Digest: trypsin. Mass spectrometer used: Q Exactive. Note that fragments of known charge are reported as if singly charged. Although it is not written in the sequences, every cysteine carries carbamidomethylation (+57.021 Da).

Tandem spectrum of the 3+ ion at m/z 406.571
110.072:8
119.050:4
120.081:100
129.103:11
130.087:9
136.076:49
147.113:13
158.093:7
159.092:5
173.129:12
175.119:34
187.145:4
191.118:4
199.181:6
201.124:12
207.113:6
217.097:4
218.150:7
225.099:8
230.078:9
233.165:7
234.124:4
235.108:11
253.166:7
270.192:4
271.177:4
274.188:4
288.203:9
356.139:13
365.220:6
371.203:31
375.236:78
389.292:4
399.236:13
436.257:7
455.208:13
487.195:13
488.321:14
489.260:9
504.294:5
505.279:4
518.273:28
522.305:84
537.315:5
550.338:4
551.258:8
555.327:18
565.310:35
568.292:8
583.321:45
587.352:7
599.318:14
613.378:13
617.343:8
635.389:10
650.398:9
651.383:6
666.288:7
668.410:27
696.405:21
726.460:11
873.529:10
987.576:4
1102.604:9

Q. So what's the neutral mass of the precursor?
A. 1216.691 Da [(m/z − 1.00728) × 3].

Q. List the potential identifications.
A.
1. LREPSLFSLR [99%]

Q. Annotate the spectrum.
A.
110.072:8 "n/a"
119.050:4 "n/a"
120.081:100 "imm(F)"
129.103:11 "n/a"
130.087:9 "n/a"
136.076:49 "n/a"
147.113:13 "n/a"
158.093:7 "y1-NH3"
159.092:5 "n/a"
173.129:12 "internal SL-CO"
175.119:34 "y1"
187.145:4 "n/a"
191.118:4 "b3-H2O^2+"
199.181:6 "n/a"
201.124:12 "internal SL"
207.113:6 "internal FS-CO"
217.097:4 "internal FS-H2O"
218.150:7 "n/a"
225.099:8 "n/a"
230.078:9 "n/a"
233.165:7 "n/a"
234.124:4 "n/a"
235.108:11 "internal FS"
253.166:7 "b2-NH3"
270.192:4 "b2"
271.177:4 "y2-NH3"
274.188:4 "n/a"
288.203:9 "y2"
356.139:13 "n/a"
365.220:6 "n/a"
371.203:31 "n/a"
375.236:78 "y3"
389.292:4 "n/a"
399.236:13 "b3"
436.257:7 "n/a"
455.208:13 "n/a"
487.195:13 "n/a"
488.321:14 "n/a"
489.260:9 "n/a"
504.294:5 "y4-H2O"
505.279:4 "y4-NH3"
518.273:28 "n/a"
522.305:84 "y4"
537.315:5 "n/a"
550.338:4 "n/a"
551.258:8 "n/a"
555.327:18 "a5"
565.310:35 "b5-H2O"
568.292:8 "n/a"
583.321:45 "b5"
587.352:7 "n/a"
599.318:14 "n/a"
613.378:13 "n/a"
617.343:8 "n/a"
635.389:10 "y5"
650.398:9 "n/a"
651.383:6 "n/a"
666.288:7 "n/a"
668.410:27 "a6"
696.405:21 "b6"
726.460:11 "n/a"
873.529:10 "n/a"
987.576:4 "n/a"
1102.604:9 "n/a"

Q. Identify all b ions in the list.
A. b2, b3, b5 and b6.